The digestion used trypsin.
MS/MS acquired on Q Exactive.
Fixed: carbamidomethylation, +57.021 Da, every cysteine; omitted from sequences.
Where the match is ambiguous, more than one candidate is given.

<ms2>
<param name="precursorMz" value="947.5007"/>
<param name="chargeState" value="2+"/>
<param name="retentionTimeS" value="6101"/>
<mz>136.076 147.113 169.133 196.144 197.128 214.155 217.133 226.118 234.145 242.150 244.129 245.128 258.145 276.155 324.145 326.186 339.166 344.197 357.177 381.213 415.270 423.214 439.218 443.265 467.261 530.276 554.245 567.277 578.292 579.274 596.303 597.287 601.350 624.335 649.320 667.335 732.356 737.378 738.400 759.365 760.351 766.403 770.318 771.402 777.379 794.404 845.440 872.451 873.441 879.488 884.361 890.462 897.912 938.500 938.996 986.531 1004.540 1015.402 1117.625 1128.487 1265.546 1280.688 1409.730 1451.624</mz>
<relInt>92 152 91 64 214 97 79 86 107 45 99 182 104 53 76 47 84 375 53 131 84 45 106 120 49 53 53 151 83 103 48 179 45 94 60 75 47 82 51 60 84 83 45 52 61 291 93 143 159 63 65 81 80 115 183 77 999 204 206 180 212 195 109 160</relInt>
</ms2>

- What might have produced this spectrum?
  QLDKEYLPIGGLGEFSK
Certainty: very strong
Not ruled out: nothing close

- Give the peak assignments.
  136.08 → Y immonium
147.11 → y1
214.16 → a2
234.15 → y2
242.15 → b2
244.13 → int(DK)
258.15 → int(KE)
339.17 → b3-H2O
357.18 → b3
381.21 → y3
467.26 → b4-H2O
567.28 → y5
596.30 → b5-H2O
597.29 → b5-NH3
737.38 → y7
759.37 → b6-H2O
760.35 → b6-NH3
777.38 → b6
794.40 → y8
872.45 → b7-H2O
873.44 → b7-NH3
890.46 → b7
938.50 → p-H2O++
939.00 → p-NH3++
986.53 → y10-H2O
1004.54 → y10
1117.63 → y11
1280.69 → y12
1409.73 → y13

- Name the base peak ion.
  The peak at m/z 1004.540 is y10: the last 10 residues (PIGGLGEFSK), charge 1+.

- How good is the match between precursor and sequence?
  Calculation gives m/z 947.5015, hence an error of -0.8 ppm.

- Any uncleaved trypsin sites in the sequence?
  After K4; 1 in total.

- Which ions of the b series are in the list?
  b2, b3, b6 and b7.